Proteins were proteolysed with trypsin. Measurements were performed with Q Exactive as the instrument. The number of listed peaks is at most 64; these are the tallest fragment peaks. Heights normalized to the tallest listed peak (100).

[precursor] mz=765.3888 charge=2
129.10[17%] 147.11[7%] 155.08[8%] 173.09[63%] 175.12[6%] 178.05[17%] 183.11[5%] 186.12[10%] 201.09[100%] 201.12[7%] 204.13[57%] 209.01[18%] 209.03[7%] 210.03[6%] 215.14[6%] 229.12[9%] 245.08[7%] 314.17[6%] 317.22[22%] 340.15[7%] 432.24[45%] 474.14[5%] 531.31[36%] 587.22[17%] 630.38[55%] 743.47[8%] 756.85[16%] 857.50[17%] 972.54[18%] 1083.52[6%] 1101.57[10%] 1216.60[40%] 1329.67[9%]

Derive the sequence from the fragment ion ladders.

Given a precursor m/z of 765.3888 and a charge of 2+, the neutral mass equals 1528.763 Da.

y series, C-terminal residue first, counted from water plus a proton (19.018):
y1 147.11: +128.09 = K
y2 204.13: +57.02 = G
y3 317.22: +113.09 = L/I
y4 432.24: +115.02 = D
y5 531.31: +99.07 = V
y6 630.38: +99.07 = V
y7 743.47: +113.09 = L/I
y8 857.50: +114.03 = N
y9 972.54: +115.04 = D
y10 1101.57: +129.03 = E
y11 1216.60: +115.03 = D
y12 1329.67: +113.07 = L/I
Interval from the last y ion to the full peptide (MH+): 200.10 = a gap consistent with L/I + S, or T + V

b ladder (N-terminus first), start = proton (1.007):
b2 201.09: +200.08 = a gap consistent with A + E
b3 314.17: +113.08 = L/I

So far the sequence reads <gap 200.08>LDEDNLVVDLGK, with masses in place of the unread parts. Mass does not tell L from I, so L stands for either.

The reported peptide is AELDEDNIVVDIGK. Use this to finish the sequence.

200.08 = AE (calculated 200.080)
The whole peptide comes to 1528.762 Da, against 1528.763 measured.

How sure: almost certain
Peak identities:
y1	147.11
y2	204.13
y3	317.22
y4	432.24
y5	531.31
y6	630.38
y7	743.47
y8	857.50
y9	972.54
y10	1101.57
y11	1216.60
y12	1329.67
b2	201.09
b3	314.17
y1-H2O	129.10
y2-H2O	186.12
a2	173.09
int(LD-CO)	201.12
int(LD)	229.12
int(DE)	245.08
int(DEDN)	474.14